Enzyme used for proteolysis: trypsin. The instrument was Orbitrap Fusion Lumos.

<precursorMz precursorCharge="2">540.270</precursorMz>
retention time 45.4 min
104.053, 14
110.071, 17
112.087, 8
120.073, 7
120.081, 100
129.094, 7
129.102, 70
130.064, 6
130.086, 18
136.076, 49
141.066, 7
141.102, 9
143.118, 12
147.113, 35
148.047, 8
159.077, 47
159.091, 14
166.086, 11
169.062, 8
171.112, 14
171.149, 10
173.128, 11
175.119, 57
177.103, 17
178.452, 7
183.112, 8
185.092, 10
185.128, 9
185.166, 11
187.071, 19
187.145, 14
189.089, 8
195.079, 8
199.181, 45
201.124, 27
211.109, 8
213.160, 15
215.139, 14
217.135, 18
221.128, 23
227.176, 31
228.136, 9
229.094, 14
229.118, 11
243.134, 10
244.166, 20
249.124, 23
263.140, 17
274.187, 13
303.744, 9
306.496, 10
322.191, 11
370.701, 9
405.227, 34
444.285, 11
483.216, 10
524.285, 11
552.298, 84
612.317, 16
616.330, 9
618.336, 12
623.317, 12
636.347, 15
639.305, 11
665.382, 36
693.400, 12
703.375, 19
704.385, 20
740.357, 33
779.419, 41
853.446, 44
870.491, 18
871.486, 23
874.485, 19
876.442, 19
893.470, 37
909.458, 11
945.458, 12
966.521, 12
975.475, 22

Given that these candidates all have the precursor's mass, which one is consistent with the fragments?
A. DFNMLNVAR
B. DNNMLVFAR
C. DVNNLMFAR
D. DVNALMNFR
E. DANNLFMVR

DANNLFMVR, listed as E.

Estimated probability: 99%
Assignments:
175.119,y1
274.187,y2
405.227,y3
552.298,y4
665.382,y5
779.419,y6
893.470,y7
187.071,b2
876.442,y7-NH3
169.062,b2-H2O
159.077,a2
104.053,immonium M
112.087,immonium R-NH3
120.081,immonium F
Further peaks fit a co-eluting peptide: LLLTDTTFR/2 at m/z 540.31, with b2 227.176, y4 524.285, y5 639.305, y6 740.357, y7 853.446, y8 966.521